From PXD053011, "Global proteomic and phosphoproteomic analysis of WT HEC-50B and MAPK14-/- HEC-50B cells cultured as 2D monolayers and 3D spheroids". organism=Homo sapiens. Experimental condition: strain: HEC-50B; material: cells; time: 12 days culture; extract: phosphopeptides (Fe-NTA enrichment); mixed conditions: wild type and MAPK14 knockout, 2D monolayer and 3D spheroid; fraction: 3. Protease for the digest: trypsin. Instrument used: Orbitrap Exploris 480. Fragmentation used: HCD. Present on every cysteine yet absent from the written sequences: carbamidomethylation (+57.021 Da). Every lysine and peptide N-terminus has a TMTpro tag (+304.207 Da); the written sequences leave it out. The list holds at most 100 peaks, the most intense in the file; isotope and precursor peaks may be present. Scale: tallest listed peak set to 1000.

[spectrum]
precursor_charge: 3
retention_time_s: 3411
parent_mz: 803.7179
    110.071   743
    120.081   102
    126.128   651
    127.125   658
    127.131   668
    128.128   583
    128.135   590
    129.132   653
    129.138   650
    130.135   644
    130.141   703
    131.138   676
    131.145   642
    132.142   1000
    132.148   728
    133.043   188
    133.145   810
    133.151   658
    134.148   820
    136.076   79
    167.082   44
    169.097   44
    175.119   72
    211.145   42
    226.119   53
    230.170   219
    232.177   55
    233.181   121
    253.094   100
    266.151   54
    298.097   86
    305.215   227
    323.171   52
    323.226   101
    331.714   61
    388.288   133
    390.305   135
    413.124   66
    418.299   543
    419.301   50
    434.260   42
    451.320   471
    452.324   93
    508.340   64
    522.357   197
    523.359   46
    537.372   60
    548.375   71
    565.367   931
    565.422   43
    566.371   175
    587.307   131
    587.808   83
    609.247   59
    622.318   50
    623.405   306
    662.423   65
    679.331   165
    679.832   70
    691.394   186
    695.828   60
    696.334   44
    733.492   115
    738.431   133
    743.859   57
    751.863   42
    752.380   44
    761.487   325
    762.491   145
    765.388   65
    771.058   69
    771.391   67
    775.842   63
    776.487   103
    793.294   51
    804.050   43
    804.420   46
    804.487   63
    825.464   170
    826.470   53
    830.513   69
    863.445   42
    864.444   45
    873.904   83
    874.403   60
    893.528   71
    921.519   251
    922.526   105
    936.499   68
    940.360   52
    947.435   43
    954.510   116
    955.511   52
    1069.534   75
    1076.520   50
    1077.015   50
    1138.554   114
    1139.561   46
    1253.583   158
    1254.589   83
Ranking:
1. LFPVCHDS[+79.9663]DESDTAK - confident
PTMs: phosphorylation on S8
Calculated mass: 2408.1216 Da
Precursor error: +4.2 ppm
Explained intensity: 89%
Backbone bonds with an ion: 13 of 14
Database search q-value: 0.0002
Source protein: DNA (cytosine-5)-methyltransferase 3A (DNMT3A, Q9Y6K1)
Protein positions: 383-397
Neutral mass: 2408.132 Da
Order taken from the database: H6-D7
Annotated peaks: y1 = 451.320; y2 = 522.357; y3 = 623.405; y4 = 738.431; y5 = 825.464; y6 = 954.510; y7 = 1069.534; b1 = 418.299; b2 = 565.367; b3 = 662.423; b4 = 761.487; b5 = 921.519; b7 2+ = 587.307; y6-H2O = 936.499; y8-H3PO4 = 1138.554; y9-H3PO4 = 1253.583; y10-H3PO4 2+ = 695.828; y11-H3PO4 2+ = 775.842; y13-H3PO4 2+ = 873.904; y14-H3PO4 2+ = 947.435; b9-H3PO4 2+ = 679.331; b10-H3PO4 2+ = 743.859; a1 = 390.305; a2 = 537.372; a4 = 733.492; a5 = 893.528; prec-H3PO4 3+ = 771.058; int HD = 253.094; int CH = 298.097; int CHD = 413.124; int PVCHD = 609.247; immonium H = 110.071; immonium F = 120.081; immonium C(cam) = 133.043; whole tag = 305.215; reporter ion = 126.128; reporter ion = 127.125; reporter ion = 127.131; reporter ion = 128.128; reporter ion = 128.135; reporter ion = 129.132; reporter ion = 129.138; reporter ion = 130.135; reporter ion = 130.141; reporter ion = 131.138; reporter ion = 131.145; reporter ion = 132.142; reporter ion = 132.148; reporter ion = 133.145; reporter ion = 133.151; reporter ion = 134.148; b1 isotope = 419.301; y1 isotope = 452.324; y2 isotope = 523.359; b2 isotope = 566.371; b7 2+ isotope = 587.808; b9-H3PO4 2+ isotope = 679.832; y10-H3PO4 2+ isotope = 696.334; b4 isotope = 762.491; prec-H3PO4 3+ isotope = 771.391; y5 isotope = 826.470; y13-H3PO4 2+ isotope = 874.403; b5 isotope = 922.526; y6 isotope = 955.511; y8-H3PO4 isotope = 1139.561; y9-H3PO4 isotope = 1254.589